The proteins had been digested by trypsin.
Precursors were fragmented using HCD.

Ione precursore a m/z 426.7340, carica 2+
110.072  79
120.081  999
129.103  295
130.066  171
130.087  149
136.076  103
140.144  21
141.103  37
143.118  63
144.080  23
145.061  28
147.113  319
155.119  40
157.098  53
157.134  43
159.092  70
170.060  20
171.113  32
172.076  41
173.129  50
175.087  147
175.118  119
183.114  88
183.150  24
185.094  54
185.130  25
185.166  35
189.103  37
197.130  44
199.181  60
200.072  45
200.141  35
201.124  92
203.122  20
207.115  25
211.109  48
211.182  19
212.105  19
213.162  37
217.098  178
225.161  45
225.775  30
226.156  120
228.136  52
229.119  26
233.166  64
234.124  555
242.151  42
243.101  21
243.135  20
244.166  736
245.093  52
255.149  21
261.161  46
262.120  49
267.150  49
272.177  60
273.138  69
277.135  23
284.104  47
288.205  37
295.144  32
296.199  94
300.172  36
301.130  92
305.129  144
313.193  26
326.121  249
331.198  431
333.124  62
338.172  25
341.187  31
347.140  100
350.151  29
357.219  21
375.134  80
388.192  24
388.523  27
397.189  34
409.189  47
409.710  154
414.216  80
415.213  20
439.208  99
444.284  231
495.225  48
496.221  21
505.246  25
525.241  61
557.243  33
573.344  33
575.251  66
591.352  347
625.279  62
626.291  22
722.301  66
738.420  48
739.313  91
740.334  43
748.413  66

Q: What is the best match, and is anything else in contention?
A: NFFLSPK
ID confidence: 99%

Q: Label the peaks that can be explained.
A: imm. F (120.08), y(2)+ (244.17), a(2)+ (234.12), y(3)+ (331.20), y(5)+ (591.35), y(1)+ (147.11), y(1)-H2O+ (129.10), y(4)+ (444.28), y(1)-NH3+ (130.09), y(2)-H2O+ (226.16), internal LS (201.12), internal LS-H2O (183.11), internal FL-CO (233.17), internal SP (185.09), internal SP-CO (157.10), b(2)-NH3+ (245.09), internal LS-CO (173.13), internal FF-CO (267.15), b(2)+ (262.12), y(6)+ (738.42), b(3)+ (409.19), internal FL (261.16), y(5)-H2O+ (573.34), internal FF (295.14), b(4)-NH3+ (505.25)

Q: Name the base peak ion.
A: The annotation at m/z 120.081 is imm. F, which stands for the immonium ion of phenylalanine.

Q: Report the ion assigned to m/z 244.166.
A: m/z 244.166 represents y(2)+, namely the last 2 residues (PK), charge 1+.

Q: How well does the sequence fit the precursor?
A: Calculated m/z: 426.7343; error: -0.8 ppm.

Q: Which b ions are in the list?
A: b2 and b3.